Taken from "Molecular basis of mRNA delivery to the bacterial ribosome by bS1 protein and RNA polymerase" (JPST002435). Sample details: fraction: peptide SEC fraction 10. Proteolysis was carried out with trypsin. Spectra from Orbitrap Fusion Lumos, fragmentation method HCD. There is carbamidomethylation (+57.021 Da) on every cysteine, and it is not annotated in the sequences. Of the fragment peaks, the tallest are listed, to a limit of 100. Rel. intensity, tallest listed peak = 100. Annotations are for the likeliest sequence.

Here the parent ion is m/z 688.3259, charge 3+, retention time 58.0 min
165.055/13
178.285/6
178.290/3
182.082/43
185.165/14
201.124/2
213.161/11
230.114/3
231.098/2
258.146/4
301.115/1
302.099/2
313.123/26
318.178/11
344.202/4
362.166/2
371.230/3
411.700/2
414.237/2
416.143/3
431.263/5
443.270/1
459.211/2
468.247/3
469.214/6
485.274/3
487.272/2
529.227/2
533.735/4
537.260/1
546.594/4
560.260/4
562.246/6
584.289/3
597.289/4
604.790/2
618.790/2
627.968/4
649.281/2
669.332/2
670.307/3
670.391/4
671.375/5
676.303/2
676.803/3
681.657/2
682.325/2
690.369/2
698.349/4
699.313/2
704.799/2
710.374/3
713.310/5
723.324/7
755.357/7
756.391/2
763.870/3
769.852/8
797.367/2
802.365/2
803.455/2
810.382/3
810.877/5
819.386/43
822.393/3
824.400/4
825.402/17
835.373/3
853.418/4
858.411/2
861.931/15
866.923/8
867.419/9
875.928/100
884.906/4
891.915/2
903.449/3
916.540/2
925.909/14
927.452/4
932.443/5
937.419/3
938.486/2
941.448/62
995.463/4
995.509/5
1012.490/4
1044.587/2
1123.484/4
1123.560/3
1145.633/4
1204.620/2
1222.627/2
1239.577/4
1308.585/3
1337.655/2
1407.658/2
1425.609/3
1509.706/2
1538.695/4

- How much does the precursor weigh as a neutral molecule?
  2061.956 Da, obtained as 3 × (m/z − 1.00728).

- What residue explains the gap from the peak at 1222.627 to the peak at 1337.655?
  Between the peaks lies a gap of 115.028, matching aspartate (D), for which the residue mass is 115.027.

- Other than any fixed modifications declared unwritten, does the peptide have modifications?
  None to report.

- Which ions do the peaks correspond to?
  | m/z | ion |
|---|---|
| 875.928 | b16 2+ |
| 941.448 | b17 2+ |
| 819.386 | b15 2+ |
| 182.082 | y1 |
| 313.123 | y2 |
| 185.165 | a2 |
| 925.909 | y16 2+ |
| 213.161 | b2 |
| 867.419 | b16-NH3 2+ |
| 866.923 | b16-H2O 2+ |
| 755.357 | b14 2+ |
| 810.877 | b15-NH3 2+ |
| 932.443 | b17-H2O 2+ |
| 344.202 | b3 |
| 824.400 | b7 |
| 995.463 | b9 |
| 1239.577 | y11 |
| 810.382 | b15-H2O 2+ |
| 1123.560 | b10 |
| 416.143 | int DGDQ |
| 676.803 | y12-NH3 2+ 13C |
| 682.325 | prec-H2O 3+ |
| 669.332 | b12 2+ |
| 1337.655 | b12 |
| 1509.706 | b14 |
| 1222.627 | b11 |
| 676.303 | y12-NH3 2+ |
| 1204.620 | b11-H2O |
| 301.115 | int EGN |
| 443.270 | b4 |

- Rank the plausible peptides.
  VIMVDHEGNKVDGDQIMY
Confidence in the match: firm